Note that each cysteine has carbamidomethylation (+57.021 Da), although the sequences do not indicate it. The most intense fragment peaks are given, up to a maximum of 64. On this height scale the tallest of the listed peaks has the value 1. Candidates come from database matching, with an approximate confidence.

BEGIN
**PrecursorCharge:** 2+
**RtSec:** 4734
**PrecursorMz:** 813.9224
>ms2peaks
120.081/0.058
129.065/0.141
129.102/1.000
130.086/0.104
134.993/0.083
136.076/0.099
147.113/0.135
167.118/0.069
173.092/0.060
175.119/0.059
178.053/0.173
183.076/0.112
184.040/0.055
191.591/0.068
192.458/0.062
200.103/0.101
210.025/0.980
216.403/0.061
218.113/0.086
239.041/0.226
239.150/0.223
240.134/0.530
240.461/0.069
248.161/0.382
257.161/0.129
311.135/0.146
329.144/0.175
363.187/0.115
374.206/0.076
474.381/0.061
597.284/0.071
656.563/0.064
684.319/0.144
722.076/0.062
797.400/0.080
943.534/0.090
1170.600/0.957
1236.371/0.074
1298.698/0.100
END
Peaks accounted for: 129.102 [y1-H2O], 130.086 [y1-NH3], 136.076 [imm. Y], 147.113 [y1], 173.092 [a2], 183.076 [b2-H2O], 248.161 [y2], 311.135 [b3-H2O], 329.144 [b3], 363.187 [y3], 374.206 [internal-PYL], 597.284 [y5], 684.319 [y6], 797.400 [y7], 943.534 [b8], 1170.600 [y10], 1298.698 [y11]
Suggested sequence: EAQKPYLISYADTK (99%)
Molecular formula: C74H115N17O24; Calculated mass: 1625.8301 Da; Error: +0.1 ppm; Intensity explained: 53%; Cleavages seen: 8 of 13; Source protein: Major vault protein-like protein (LtaPh_2102200, A0A640KGN1); Species: Leishmania tarentolae; Precursor neutral mass: 1625.830 Da

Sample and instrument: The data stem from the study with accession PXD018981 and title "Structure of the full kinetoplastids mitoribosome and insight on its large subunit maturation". Species in the dataset: Leishmania tarentolae and Trypanosoma cruzi cruzi. The peptides result from digestion with trypsin. The peptide ions were fragmented by HCD; the mass spectrometer was Q Exactive.